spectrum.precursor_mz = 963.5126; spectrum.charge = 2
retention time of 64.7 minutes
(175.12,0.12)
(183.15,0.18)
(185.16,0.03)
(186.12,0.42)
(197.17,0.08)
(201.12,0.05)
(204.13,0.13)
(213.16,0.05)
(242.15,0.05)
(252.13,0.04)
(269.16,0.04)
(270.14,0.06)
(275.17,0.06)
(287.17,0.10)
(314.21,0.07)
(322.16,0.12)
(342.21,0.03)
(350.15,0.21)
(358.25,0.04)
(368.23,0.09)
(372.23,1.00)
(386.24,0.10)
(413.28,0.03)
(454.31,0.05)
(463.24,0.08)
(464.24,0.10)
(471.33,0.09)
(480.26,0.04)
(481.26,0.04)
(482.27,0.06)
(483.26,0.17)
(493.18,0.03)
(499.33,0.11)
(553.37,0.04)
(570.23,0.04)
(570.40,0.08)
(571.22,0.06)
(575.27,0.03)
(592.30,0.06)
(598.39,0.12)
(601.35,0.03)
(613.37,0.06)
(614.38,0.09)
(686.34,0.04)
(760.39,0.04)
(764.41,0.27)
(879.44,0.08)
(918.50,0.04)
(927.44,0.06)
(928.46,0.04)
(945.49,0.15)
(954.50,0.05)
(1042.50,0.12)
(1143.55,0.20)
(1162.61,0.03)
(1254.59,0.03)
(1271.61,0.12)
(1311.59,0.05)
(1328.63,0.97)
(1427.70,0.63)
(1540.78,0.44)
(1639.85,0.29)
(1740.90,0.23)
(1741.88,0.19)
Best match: GKTVIVGQTYDYNNVVR (high)
Formula: C85H136N24O27
Share of listed intensity explained: 60%
Bond coverage: 12 of 16
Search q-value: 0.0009
Protein: Uncharacterized protein (A0A8R1WF36)
Location: 19-35
Organism: Bombyx mori
Observed mass: 1925.011 Da
Order not fixed by the main ion series: G1-K2, N13-V16
Matched peaks: [(1328.63, "y11+"), (1427.70, "y12+"), (1540.78, "y13+"), (186.12, "b2+"), (1639.85, "y14+"), (764.41, "y6+"), (1740.90, "y15+"), (1143.55, "y9+"), (1042.50, "y8+"), (175.12, "y1+"), (1271.61, "y10+"), (598.39, "b6+"), (499.33, "b5+"), (287.17, "b3+"), (386.24, "b4+"), (471.33, "a5+"), (368.23, "b4-H2O+"), (570.40, "a6+"), (879.44, "y7+"), (314.21, "int TVI"), (270.14, "b3-NH3+"), (1311.59, "y11-NH3+"), (201.12, "int TV"), (954.50, "prec-H2O++"), (213.16, "int VI"), (269.16, "b3-H2O+"), (358.25, "a4+"), (1254.59, "y10-NH3+"), (413.28, "int TVIV"), (1162.61, "b11+"), (601.35, "y5+"), (185.16, "int VI-CO")]

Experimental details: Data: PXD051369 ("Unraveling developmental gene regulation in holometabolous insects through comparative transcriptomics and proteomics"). Organism of origin: Bombyx mori. Proteins were proteolysed with trypsin. Acquisition details: instrument Orbitrap Exploris 480, fragmentation HCD.